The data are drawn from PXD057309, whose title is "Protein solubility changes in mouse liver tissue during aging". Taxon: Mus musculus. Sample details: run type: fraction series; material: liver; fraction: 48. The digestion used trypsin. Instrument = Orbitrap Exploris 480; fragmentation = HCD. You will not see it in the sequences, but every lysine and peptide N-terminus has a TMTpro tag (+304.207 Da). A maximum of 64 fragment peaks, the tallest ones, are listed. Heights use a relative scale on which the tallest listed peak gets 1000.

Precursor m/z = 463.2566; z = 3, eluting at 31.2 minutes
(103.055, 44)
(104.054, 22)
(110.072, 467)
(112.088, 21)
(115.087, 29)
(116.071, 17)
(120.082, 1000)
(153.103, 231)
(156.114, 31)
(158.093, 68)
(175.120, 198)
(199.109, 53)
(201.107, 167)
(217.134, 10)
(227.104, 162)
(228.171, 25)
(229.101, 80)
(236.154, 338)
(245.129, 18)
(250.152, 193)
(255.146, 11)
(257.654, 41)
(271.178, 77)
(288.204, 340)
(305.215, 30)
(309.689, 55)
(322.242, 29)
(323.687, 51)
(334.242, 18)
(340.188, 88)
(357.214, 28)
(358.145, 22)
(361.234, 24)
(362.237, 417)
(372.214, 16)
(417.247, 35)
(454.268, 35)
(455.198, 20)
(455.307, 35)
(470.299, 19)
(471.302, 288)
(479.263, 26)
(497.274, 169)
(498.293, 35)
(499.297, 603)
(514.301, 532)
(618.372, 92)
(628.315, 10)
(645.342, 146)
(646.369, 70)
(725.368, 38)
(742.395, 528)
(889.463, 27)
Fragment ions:
104.05	imm. M
110.07	imm. H
112.09	imm. R-NH3
120.08	imm. F
158.09	y_1-NH3
175.12	y_1
199.11	internal PE-CO
201.11	internal PM-CO
217.13	internal FP-CO
227.10	internal PE
229.10	internal PM
245.13	internal FP
250.15	b_2 2+
257.65	y_4 2+
271.18	y_2-NH3
288.20	y_2
305.22	cleaved tag
323.69	b_3 2+
334.24	a_1
340.19	internal PEL
358.15	internal MPE
362.24	b_1
372.21	b_4 2+
417.25	y_3
455.20	internal PMPE
471.30	a_2
497.27	y_4-NH3
499.30	b_2
514.30	y_4
618.37	a_3
628.32	y_5-NH3
645.34	y_5
646.37	b_3
725.37	y_6-NH3
742.40	y_6
889.46	y_7
Putative peptide: GHFPMPELR (confidence 0.99)
PTMs: only the fixed ones
Monoisotopic mass: 1386.7403 Da
Mass error: +5.5 ppm
Explained intensity: 86%
Backbone bonds with an ion: 8 of 8
Protein match: Integrin alpha-1 (Itga1, Q3V3R4)
Protein positions: 992-1000
Stretches of unproven order: none